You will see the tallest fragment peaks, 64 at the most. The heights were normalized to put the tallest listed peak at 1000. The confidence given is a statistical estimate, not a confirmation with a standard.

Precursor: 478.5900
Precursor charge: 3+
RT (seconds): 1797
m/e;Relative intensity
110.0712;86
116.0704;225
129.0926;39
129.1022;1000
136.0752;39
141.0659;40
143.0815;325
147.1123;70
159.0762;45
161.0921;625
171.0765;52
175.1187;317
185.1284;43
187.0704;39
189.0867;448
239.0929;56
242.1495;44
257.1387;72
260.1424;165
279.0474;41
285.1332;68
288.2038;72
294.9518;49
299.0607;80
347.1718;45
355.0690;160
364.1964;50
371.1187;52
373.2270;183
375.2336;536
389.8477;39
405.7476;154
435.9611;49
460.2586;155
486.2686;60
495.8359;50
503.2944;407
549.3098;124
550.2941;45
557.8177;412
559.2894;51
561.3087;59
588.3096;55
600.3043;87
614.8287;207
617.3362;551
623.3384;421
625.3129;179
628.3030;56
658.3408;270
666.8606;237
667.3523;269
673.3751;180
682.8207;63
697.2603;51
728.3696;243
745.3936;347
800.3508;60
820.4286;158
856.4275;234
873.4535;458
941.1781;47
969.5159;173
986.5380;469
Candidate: TSMKIQQNQSIR (confidence 99%)
Chemical formula: C58H104N20O20S
Monoisotopic mass: 1432.7456 Da
Precursor mass error: +1.8 ppm
Cleavages seen: 11 of 11
Protein match: Rho-associated protein kinase 2 (ROCK2, O75116)
Observed mass: 1432.748 Da
Residues the ladder does not order: none
Peak labels:
- 161.0921: a_2
- 617.3362: y_5
- 375.2336: y_3
- 986.5380: y_8
- 873.4535: y_7
- 189.0867: b_2
- 623.3384: y_10++
- 557.8177: y_9++
- 503.2944: y_4
- 745.3936: y_6
- 175.1187: y_1
- 658.3408: y_11-NH3++
- 728.3696: y_6-NH3
- 666.8606: y_11++
- 856.4275: y_7-NH3
- 614.8287: y_10-NH3++
- 373.2270: int(MKI)
- 969.5159: y_8-NH3
- 260.1424: int(MK)
- 460.2586: int(SMKI)
- 549.3098: y_9-NH3++
- 600.3043: y_5-NH3
- 288.2038: y_2
- 486.2686: y_4-NH3
- 561.3087: b_5
- 171.0765: b_2-H2O
- 364.1964: y_6-H2O++
- 347.1718: int(SMK)
- 242.1495: int(IQ)

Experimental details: The analysed material came from Homo sapiens. The proteins were cleaved with trypsin. The method of fragmentation was HCD.